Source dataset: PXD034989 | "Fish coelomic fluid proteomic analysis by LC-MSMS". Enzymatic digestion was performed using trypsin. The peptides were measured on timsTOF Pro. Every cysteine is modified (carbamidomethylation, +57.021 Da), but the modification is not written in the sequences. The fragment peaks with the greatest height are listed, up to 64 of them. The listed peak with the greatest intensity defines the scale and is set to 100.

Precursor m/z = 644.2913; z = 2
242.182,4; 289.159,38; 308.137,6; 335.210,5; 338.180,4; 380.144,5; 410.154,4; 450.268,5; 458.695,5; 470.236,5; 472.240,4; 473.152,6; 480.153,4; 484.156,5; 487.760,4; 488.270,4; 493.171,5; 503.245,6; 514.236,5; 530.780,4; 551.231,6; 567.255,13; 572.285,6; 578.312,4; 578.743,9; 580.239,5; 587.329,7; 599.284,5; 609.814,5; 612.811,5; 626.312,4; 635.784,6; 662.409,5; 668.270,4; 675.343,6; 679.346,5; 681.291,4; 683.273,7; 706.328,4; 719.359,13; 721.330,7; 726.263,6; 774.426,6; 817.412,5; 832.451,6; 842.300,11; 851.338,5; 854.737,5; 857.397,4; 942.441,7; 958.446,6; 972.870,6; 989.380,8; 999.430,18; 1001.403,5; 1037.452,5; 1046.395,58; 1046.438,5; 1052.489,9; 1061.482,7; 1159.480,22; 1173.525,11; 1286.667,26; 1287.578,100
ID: KLGFCDYNDR
Match probability: 0.80
Not ruled out: KLGFCDYDNR (confidence 0.15)
Measured neutral mass: 1286.568 Da
Fragment assignments for the leading candidate: 242.182 = b2, 480.153 = int. GFCD, 567.255 = y4, 580.239 = y9(2+), 635.784 = p-17(2+), 721.330 = b6, 842.300 = y6, 989.380 = y7, 1046.395 = y8, 1159.480 = y9, 1287.578 = p